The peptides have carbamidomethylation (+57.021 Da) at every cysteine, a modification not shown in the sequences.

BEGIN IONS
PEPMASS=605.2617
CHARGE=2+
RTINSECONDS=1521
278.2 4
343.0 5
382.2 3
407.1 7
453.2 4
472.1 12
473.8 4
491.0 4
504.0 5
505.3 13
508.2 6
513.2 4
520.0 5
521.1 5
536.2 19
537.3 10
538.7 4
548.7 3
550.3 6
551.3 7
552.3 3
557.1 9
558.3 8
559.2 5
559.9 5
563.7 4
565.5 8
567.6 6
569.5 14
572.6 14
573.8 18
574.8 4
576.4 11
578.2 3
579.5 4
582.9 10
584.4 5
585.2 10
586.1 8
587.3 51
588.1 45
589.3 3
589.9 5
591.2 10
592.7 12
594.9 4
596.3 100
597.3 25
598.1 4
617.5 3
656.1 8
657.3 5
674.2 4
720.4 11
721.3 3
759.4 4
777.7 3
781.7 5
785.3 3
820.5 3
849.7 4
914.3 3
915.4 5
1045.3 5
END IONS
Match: EACELAEEMK
Estimated probability: 99%
Theoretical neutral mass: 1208.5053 Da
Explained intensity: 34%
Cleavages seen: 5 of 9
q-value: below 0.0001
Ion assignments:
* 278.2 = y2
* 343.0 = b3-18
* 407.1 = y3
* 472.1 = b4-18
* 505.3 = y8^2
* 536.2 = y4
* 585.2 = b5-18
* 596.3 = prec-18^2
* 656.1 = b6-18
* 674.2 = b6
* 720.4 = y6
* 721.3 = y6+i
* 785.3 = b7-18
* 914.3 = b8-18
* 1045.3 = b9-18

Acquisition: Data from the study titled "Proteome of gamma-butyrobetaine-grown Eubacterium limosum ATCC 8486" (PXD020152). The sample derives from Eubacterium limosum. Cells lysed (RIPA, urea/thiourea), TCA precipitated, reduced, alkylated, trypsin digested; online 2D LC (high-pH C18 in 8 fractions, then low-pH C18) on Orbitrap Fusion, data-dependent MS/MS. The sample: strain: ATCC 8486; genome: CP019962.1; material: cells; treatment: gamma-butyrobetaine as growth substrate; dose: 50 mM; medium: defined anaerobic low salt medium. The proteins had been digested by trypsin. The instrument was Orbitrap Fusion. Fragment tolerance: 0.5 m/z.